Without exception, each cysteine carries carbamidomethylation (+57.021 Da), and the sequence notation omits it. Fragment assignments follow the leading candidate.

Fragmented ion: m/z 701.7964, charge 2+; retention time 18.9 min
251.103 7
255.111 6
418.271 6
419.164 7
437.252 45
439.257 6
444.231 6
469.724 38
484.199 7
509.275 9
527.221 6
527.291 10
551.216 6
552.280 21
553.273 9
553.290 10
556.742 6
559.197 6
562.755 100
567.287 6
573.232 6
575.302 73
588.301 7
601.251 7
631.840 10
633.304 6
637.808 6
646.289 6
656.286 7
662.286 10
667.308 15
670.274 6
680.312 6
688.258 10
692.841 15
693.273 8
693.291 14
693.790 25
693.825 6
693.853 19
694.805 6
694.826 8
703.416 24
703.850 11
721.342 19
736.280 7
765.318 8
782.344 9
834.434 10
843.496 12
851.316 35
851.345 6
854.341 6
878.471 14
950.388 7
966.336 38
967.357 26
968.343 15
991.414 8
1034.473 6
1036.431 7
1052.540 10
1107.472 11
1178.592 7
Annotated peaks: 437.252 -> y_3 | 552.280 -> y_4 | 667.308 -> y_5 | 782.344 -> y_6 | 469.724 -> y_7^2+ | 562.755 -> y_9^2+ | 736.280 -> b_6 | 851.316 -> b_7 | 966.336 -> b_8 | 765.318 -> y_6-17 | 1036.431 -> y_8-17 | 1107.472 -> y_9-17 | 251.103 -> a_2 | 693.291 -> precursor-17^2+
Potential peptides:
#1 YDADRDDDYVR: 0.99
Precursor error: -1.0 ppm
Backbone bonds with an ion: 6 of 10
Order taken from the database: Y1-D2, A3-D4, Y9-R11

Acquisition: The specimen is from Adineta vaga. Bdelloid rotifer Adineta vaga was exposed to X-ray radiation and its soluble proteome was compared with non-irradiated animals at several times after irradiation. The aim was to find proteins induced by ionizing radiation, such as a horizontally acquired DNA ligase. The sample: material: whole animal soluble protein extract. The protease here was trypsin. The spectra were recorded on timsTOF Pro.